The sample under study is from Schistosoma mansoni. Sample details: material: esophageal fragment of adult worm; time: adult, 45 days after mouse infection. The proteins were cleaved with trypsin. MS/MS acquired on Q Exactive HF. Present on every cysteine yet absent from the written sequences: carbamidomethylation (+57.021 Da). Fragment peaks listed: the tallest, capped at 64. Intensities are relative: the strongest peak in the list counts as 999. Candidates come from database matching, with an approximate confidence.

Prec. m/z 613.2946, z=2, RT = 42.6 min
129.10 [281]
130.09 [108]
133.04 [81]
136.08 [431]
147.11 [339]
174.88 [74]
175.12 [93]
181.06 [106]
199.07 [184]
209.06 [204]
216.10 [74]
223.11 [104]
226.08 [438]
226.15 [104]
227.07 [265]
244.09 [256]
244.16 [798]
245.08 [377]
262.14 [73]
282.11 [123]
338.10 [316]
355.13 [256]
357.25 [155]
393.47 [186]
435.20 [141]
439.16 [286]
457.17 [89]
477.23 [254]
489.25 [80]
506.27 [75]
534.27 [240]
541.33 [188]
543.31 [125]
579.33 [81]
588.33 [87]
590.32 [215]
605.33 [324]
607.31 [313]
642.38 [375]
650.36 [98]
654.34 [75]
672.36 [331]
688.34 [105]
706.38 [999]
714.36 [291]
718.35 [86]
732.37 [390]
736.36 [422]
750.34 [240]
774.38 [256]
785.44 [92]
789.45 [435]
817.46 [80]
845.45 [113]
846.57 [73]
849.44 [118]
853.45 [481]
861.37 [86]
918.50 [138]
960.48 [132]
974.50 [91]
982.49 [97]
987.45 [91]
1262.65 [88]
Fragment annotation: y1+ = 147.11, y2+ = 244.16, y3+ = 357.25, y5+ = 605.33, y6+ = 706.38, y7+ = 853.45, y8+ = 982.49, b2+ = 244.09, y1-H2O+ = 129.10, y1-NH3+ = 130.09, y2-H2O+ = 226.15, y5-CH4SO+ = 541.33, y6-CH4SO+ = 642.38, y7-CH4SO+ = 789.45, y8-CH4SO+ = 918.50, b2-H2O+ = 226.08, b2-NH3+ = 227.07, b3-H2O+ = 355.13, a2+ = 216.10
Likeliest peptide: ENEFTTM(+15.99)LPK
Reliability: good, 90%
Molecular formula: C53H84N12O19S
Theoretical neutral mass: 1224.5696 Da
Precursor error: +4.1 ppm
Intensity explained: 45%
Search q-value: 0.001
Source protein: Obg-like ATPase 1 (G4VSL7)
Protein's organism: Schistosoma mansoni
Precursor neutral mass: 1224.575 Da
Residues whose order the peaks leave open: E1-N2, T6-M7
Probably mixed in: YDRVPTIDQCLTNDK [z=3] - y2+ = 262.14, b3+ = 435.20, y4+ = 477.23, b4+ = 534.27, y5+ = 590.32, b6+ = 732.37, y6+ = 750.34, b7+ = 845.45, b8+ = 960.48